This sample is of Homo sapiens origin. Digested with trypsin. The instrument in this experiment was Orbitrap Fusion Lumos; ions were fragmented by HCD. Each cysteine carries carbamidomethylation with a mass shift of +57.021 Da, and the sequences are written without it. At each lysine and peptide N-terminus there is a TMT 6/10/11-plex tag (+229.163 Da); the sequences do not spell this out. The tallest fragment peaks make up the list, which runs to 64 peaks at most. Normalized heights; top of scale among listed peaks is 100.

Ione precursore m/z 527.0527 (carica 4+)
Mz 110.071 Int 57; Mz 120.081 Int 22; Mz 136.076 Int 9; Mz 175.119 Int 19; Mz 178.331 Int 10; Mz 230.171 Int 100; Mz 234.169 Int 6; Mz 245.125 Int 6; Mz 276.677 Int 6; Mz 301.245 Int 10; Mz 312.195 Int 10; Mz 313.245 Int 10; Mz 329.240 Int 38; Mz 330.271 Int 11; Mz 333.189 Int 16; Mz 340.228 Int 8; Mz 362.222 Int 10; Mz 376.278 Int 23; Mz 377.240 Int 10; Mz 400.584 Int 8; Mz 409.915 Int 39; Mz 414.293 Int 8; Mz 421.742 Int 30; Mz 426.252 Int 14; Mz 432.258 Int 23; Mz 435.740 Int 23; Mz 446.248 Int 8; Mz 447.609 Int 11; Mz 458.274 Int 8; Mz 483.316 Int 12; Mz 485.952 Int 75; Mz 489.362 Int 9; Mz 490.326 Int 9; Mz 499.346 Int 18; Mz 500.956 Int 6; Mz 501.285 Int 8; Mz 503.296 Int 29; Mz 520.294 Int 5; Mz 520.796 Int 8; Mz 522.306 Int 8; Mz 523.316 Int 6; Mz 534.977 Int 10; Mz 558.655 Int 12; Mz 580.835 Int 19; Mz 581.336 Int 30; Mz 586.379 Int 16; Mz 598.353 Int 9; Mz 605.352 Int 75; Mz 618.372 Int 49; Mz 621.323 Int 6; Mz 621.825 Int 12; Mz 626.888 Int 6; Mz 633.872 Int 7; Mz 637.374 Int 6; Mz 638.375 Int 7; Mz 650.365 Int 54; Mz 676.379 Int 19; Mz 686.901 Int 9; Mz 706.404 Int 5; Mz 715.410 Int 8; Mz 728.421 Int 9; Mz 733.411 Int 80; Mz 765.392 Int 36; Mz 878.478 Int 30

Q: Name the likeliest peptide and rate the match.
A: FLDAGHKLN[Deamidated]FAVASR
Confidence in the match: 0.99

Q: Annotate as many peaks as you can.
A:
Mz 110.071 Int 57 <imm(H)>; Mz 120.081 Int 22 <imm(F)>; Mz 136.076 Int 9 <?>; Mz 175.119 Int 19 <y1>; Mz 178.331 Int 10 <?>; Mz 230.171 Int 100 <cleaved tag>; Mz 234.169 Int 6 <?>; Mz 245.125 Int 6 <y2-17>; Mz 276.677 Int 6 <?>; Mz 301.245 Int 10 <?>; Mz 312.195 Int 10 <?>; Mz 313.245 Int 10 <?>; Mz 329.240 Int 38 <?>; Mz 330.271 Int 11 <?>; Mz 333.189 Int 16 <y3>; Mz 340.228 Int 8 <?>; Mz 362.222 Int 10 <?>; Mz 376.278 Int 23 <?>; Mz 377.240 Int 10 <b1>; Mz 400.584 Int 8 <?>; Mz 409.915 Int 39 <b7^3+>; Mz 414.293 Int 8 <?>; Mz 421.742 Int 30 <?>; Mz 426.252 Int 14 <?>; Mz 432.258 Int 23 <y4>; Mz 435.740 Int 23 <b6^2+>; Mz 446.248 Int 8 <?>; Mz 447.609 Int 11 <b8^3+>; Mz 458.274 Int 8 <y10^3+>; Mz 483.316 Int 12 <?>; Mz 485.952 Int 75 <b9^3+>; Mz 489.362 Int 9 <?>; Mz 490.326 Int 9 <b2>; Mz 499.346 Int 18 <?>; Mz 500.956 Int 6 <y12^3+>; Mz 501.285 Int 8 <?>; Mz 503.296 Int 29 <y5>; Mz 520.294 Int 5 <?>; Mz 520.796 Int 8 <?>; Mz 522.306 Int 8 <?>; Mz 523.316 Int 6 <?>; Mz 534.977 Int 10 <b10^3+>; Mz 558.655 Int 12 <b11^3+>; Mz 580.835 Int 19 <?>; Mz 581.336 Int 30 <?>; Mz 586.379 Int 16 <internal-KLN[Deamidated]>; Mz 598.353 Int 9 <?>; Mz 605.352 Int 75 <b3>; Mz 618.372 Int 49 <y9^2+>; Mz 621.323 Int 6 <?>; Mz 621.825 Int 12 <?>; Mz 626.888 Int 6 <?>; Mz 633.872 Int 7 <?>; Mz 637.374 Int 6 <?>; Mz 638.375 Int 7 <?>; Mz 650.365 Int 54 <y6>; Mz 676.379 Int 19 <?>; Mz 686.901 Int 9 <y10^2+>; Mz 706.404 Int 5 <y11-18^2+>; Mz 715.410 Int 8 <y11^2+>; Mz 728.421 Int 9 <b9^2+>; Mz 733.411 Int 80 <b5>; Mz 765.392 Int 36 <y7>; Mz 878.478 Int 30 <y8>

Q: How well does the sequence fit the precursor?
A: The m/z should be 527.0532 in theory, so the error is -0.9 ppm.

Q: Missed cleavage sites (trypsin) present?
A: Number missed: 1, directly after K7.